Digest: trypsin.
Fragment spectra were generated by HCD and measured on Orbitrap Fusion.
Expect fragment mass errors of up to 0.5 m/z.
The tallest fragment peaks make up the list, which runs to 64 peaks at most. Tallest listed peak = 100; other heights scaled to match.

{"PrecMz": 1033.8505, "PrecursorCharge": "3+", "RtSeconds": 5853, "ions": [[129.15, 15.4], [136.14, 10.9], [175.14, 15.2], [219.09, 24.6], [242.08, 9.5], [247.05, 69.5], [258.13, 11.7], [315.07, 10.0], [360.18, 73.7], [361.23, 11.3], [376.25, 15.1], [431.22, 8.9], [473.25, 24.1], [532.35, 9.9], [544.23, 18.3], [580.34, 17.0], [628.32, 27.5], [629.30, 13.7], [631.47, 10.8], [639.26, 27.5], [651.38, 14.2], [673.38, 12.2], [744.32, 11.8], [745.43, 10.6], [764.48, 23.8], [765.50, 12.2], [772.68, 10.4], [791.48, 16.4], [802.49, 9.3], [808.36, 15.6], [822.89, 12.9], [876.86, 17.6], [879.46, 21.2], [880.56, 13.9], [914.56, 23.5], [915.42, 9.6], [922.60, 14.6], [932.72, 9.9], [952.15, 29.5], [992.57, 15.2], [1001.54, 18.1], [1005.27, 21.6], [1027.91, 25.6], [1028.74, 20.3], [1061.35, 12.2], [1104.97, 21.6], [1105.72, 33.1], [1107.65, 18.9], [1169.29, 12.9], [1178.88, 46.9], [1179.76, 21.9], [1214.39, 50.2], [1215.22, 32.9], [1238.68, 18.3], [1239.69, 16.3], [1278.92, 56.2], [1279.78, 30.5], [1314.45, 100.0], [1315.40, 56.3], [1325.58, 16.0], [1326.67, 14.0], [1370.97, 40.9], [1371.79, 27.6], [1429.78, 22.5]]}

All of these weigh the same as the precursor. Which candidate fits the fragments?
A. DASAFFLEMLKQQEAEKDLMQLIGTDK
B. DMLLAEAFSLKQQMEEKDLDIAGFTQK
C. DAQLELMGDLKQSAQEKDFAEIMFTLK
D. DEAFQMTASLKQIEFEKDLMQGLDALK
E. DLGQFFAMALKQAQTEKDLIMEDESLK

Result: B, DMLLAEAFSLKQQMEEKDLDIAGFTQK.

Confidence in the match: 99%
Peak assignments: y3 at 376.25, y5 at 580.34, y6 at 651.38, y7 at 764.48, y8 at 879.46, y9 at 992.57, y10 at 1107.65, y17++ at 1005.27, y19++ at 1104.97, y20++ at 1178.88, y21++ at 1214.39, y22++ at 1278.92, y23++ at 1314.45, y24++ at 1370.97, y25+++ at 952.15, b2 at 247.05, b3 at 360.18, b4 at 473.25, b5 at 544.23, b6 at 673.38, b7 at 744.32, y1-H2O at 129.15, y2-NH3 at 258.13, a2 at 219.09, y15++ or y23+++ at 876.86, p-H2O+++ at 1027.91, b3 isotope at 361.23, y7 isotope at 765.50, y8 isotope at 880.56